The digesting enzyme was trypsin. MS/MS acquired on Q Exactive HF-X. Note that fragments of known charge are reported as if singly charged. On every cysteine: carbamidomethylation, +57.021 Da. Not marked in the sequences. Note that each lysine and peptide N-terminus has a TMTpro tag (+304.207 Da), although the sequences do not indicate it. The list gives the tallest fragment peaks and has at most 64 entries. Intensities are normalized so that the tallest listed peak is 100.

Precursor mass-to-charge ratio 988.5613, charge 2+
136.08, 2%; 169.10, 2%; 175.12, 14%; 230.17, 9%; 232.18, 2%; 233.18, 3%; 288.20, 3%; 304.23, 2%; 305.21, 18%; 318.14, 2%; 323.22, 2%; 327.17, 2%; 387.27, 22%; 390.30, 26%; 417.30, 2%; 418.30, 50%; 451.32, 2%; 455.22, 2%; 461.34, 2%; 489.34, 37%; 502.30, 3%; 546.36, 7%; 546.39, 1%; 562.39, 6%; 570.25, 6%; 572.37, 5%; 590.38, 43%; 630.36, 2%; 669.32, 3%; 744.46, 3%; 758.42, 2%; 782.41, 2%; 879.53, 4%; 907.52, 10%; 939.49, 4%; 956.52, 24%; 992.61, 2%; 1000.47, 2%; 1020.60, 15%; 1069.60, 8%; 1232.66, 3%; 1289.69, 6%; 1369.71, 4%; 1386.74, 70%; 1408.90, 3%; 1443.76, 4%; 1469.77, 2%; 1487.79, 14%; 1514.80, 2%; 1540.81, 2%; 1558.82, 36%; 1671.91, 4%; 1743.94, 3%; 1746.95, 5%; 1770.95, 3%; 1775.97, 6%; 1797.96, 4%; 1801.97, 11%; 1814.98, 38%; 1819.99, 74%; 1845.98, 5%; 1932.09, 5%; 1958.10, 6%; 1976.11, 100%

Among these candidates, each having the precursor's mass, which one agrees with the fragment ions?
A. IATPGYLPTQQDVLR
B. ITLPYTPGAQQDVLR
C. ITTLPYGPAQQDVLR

Answer: A

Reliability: 99%
Annotated peaks: 1976.11: p+; 1386.74: y12+; 418.30: b1+; 590.38: b3+; 489.34: b2+; 1558.82: y14+; 390.30: a1+; 956.52: y8+; 387.27: y3+; 305.21: tag ion; 1020.60: b7+; 1487.79: y13+; 175.12: y1+; 907.52: b6+; 1069.60: y9+; 562.39: a3+; 570.25: internal PTQQD; 1289.69: y11+; 572.37: b3-H2O+; 879.53: a6+; 939.49: y8-NH3+; 1369.71: y12-NH3+; 744.46: b5+; 1232.66: y10+; 288.20: y2+; 502.30: y4+; 669.32: internal PTQQDV; 318.14: internal PGY; 1469.77: y13-H2O+; 758.42: y6+; 327.17: internal PTQ; 1540.81: y14-H2O+; 992.61: a7+; 455.22: internal PTQQ; 136.08: immonium Y; 630.36: y5+; 461.34: a2+